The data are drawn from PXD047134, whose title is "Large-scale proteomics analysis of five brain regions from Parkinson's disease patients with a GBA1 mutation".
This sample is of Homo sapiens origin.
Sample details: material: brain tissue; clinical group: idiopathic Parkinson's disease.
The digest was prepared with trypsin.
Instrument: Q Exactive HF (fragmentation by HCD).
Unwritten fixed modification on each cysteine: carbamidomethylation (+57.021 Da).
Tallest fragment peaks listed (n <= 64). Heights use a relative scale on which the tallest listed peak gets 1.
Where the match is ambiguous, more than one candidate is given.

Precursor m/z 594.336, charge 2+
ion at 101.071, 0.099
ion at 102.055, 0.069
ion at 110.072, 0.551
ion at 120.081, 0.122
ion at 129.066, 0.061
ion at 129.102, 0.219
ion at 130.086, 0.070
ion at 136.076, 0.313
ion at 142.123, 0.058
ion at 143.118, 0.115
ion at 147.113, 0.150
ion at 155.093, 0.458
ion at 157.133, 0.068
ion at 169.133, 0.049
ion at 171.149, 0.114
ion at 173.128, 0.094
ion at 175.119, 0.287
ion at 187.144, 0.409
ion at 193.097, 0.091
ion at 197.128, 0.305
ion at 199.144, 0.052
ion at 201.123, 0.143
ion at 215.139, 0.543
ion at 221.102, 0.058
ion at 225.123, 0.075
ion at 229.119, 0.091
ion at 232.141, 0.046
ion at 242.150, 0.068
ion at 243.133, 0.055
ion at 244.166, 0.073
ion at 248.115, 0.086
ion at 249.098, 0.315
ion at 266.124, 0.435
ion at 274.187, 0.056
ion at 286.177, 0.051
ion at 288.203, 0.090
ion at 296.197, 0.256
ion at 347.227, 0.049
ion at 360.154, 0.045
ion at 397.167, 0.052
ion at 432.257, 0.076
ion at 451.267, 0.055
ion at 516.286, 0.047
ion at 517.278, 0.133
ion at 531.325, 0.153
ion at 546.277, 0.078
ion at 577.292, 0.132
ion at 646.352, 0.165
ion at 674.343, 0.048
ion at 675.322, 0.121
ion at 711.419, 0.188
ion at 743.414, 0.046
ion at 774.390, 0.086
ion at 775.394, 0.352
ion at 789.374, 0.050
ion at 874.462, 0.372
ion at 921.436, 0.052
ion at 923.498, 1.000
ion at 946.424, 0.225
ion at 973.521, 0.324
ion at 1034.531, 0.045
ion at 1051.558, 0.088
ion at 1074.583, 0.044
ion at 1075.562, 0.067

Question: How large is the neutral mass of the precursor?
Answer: 1186.657 Da, from (m/z − 1.00728) × 2.

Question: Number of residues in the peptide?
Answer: A total of 11 residues.

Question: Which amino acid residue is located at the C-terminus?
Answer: Arginine, symbol R.

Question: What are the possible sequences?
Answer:
#1 LTVVEDVTVGR 99%

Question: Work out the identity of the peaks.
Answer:
* 102.055 = immonium E
* 175.119 = y1
* 187.144 = a2
* 197.128 = b2-H2O
* 215.139 = b2
* 232.141 = y2
* 296.197 = b3-H2O
* 432.257 = y4
* 531.325 = y5
* 646.352 = y6
* 775.394 = y7
* 874.462 = y8
* 1074.583 = y10
Another precursor seems to contribute: HQPDFIYLR/2 at m/z 594.81, with b2 266.124, y2 288.203, y3 451.267, y5 711.419, y7 923.498, y8 1051.558